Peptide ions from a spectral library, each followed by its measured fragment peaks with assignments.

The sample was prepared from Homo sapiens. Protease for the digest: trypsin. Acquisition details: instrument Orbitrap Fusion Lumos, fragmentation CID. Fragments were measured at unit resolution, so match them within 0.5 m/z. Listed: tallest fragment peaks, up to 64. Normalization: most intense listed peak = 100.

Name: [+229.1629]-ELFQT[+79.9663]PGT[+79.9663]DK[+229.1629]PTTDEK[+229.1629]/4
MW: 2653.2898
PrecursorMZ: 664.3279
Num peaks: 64
376.3 3
393.8 3
404.7 3
415.7 3
451.2 2
460.4 15 y6(2+)
464.4 2
500.4 3
505.3 3 y2
514.2 2
537.7 2
540.8 2
541.8 2
543.7 12 y11-98(3+) or y10(3+)
546.6 14
565.1 2
570.3 8
571.5 4
575.5 2
576.3 38 y11(3+)
579.2 8
583.3 5
604.0 6
606.4 6
607.4 3
608.4 2
611.0 26
614.7 4
615.4 100
616.3 5
619.4 5 b3
620.4 4
621.3 2
624.3 3
626.4 2
627.1 2
628.4 4
631.0 22
646.2 4
647.1 2
647.9 4
650.5 2
654.1 3
655.3 9
696.5 8 y8(2+)
727.7 3
738.1 2
747.3 5 b4
748.4 2 b4 13C
772.3 4
786.9 5 y9(2+)
810.8 2
815.0 5
819.3 4 b10-98(2+)
828.3 2
830.6 19 b5-98
847.3 4
854.5 2
856.4 2
864.0 3 y11(2+)
868.3 17 b10(2+) or b11-98(2+)
919.4 9 y6
928.2 2
989.5 3
Estimated confidence: confident